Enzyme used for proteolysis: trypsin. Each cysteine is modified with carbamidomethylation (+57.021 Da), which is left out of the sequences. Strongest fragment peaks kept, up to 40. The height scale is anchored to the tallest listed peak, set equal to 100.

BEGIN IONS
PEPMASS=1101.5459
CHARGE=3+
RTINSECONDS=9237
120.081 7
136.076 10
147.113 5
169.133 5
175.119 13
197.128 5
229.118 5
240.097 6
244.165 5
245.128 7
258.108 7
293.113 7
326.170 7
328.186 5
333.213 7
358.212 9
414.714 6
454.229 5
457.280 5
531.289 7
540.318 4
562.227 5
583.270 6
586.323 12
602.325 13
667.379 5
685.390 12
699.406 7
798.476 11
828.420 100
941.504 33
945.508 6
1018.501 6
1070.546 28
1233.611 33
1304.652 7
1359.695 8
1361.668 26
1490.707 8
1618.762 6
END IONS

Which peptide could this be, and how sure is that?
IDLPFLVM(ox)ATQNPVEQEGAYELPEAQLDR [99%]

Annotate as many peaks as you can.
Imm-F 120.081; Imm-Y 136.076; internal PV-CO 169.133; y1 175.119; internal PV 197.128; b2 229.118; internal EQ-H2O 240.097; internal PF 245.128; internal EQ 258.108; internal YE 293.113; internal DLP 326.170; internal LPF 358.212; y7²⁺ 414.714; internal PVEQ 454.229; internal PFLV 457.280; y4 531.289; internal PVEQE 583.270; b5 586.323; y5 602.325; b6 699.406; b7 798.476; y7 828.420; y8 941.504; b8 945.508; y9 1070.546; y10 1233.611; y11 1304.652; b12 1359.695; y12 1361.668; y13 1490.707; y14 1618.762

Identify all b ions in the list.
b2, b5, b6, b7, b8 and b12.

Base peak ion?
m/z 828.420 is due to y7, that is, the last 7 residues (PEAQLDR), charge 1+.

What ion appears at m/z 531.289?
You are looking at y4 at m/z 531.289, which corresponds to the last 4 residues (QLDR), charge 1+.